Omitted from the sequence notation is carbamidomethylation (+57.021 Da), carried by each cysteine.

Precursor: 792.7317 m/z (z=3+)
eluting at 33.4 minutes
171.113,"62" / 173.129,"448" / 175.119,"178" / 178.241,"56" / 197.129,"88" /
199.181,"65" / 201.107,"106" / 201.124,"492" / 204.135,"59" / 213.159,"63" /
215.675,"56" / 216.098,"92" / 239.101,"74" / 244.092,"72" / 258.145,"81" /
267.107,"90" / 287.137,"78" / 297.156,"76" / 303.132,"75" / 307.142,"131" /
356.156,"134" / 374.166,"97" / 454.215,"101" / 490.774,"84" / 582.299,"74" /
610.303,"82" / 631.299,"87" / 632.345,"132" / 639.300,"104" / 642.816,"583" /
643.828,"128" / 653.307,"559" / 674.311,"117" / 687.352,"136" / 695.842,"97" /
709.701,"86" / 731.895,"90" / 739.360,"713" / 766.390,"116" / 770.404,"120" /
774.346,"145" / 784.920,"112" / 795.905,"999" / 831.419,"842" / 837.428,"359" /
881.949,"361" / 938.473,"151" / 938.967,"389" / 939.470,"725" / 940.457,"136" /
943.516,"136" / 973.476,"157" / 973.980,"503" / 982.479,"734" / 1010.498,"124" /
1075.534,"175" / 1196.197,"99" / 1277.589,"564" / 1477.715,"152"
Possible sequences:
#1 (+42.01)-EKISNTAISISDHTALAQFCK [65%]
#2 EK(+42.01)ISNTAISISDHTALAQFCK [30%]
Source protein: Trifunctional purine biosynthetic protein adenosine-3 (GART, P22102); Organism: Homo sapiens; Measured neutral mass: 2375.173 Da
Peak annotations for the first candidate: internal-IS-CO (173.129), internal-IS (201.124), internal-NT (216.098), internal-NTA (287.137), internal-SNT (303.132), y2 (307.142), internal-SNTA (374.166), y3 (454.215), y11++ (639.300), b12-NH3++ (642.816), y5 (653.307), y12++ (695.842), y13++ (739.360), y6 (766.390), y14++ (795.905), y15++ (831.419), y7 (837.428), y16++ (881.949), y8 (938.473), y17++ (938.967), y17++ isotope (939.470), y18-H2O++ (973.476), y18-NH3++ (973.980), y18++ (982.479), y9 (1075.534), y11 (1277.589), y13 (1477.715)

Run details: The origin of the sample is Homo sapiens. Fragmentation: HCD.